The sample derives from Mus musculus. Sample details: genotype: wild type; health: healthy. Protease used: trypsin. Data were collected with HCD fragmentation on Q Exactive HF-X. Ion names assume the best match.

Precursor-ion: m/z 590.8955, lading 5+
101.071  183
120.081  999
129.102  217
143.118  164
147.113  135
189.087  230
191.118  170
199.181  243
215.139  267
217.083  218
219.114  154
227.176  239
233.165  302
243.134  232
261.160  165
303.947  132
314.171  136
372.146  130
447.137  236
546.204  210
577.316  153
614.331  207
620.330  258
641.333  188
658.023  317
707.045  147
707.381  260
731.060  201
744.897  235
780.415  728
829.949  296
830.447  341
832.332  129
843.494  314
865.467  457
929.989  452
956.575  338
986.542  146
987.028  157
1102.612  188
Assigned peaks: y1 +K (147.113), y5 (641.333), y9 (1102.612), y12^2 +EEK (744.897), y13^2 +A (780.415), y14^2 +V (829.949), y15^2 +A (865.467), y15^3 (577.316), y16^2 +E (929.989), y16^3 (620.330), y17^2 +L (986.542), y17^3 (658.023), y18^3 +F (707.045), b2 +SE (217.083), b4 +DD (447.137), b5 +V (546.204), b8 +SQA (832.332), y1-18 (129.102), a2 (189.087), internal AF-28 (191.118), internal LE-28 (215.139), internal AF (219.114), internal FL-28 (233.165), internal LE (243.134), internal FL (261.160), internal LEA (314.171), imm. Q (101.071), imm. F (120.081), y18^3 M+1 (707.381), y14^2 M+1 (830.447)
Sequence: SEDDVSQAFLEAVAEEKPHVKPYFSK
P(correct): 99%
Molecular formula: C133H200N32O44 | Calculated mass: 2949.4396 Da | Error: +0.5 ppm | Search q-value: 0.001 | Peptide ends: one end was not made by the enzyme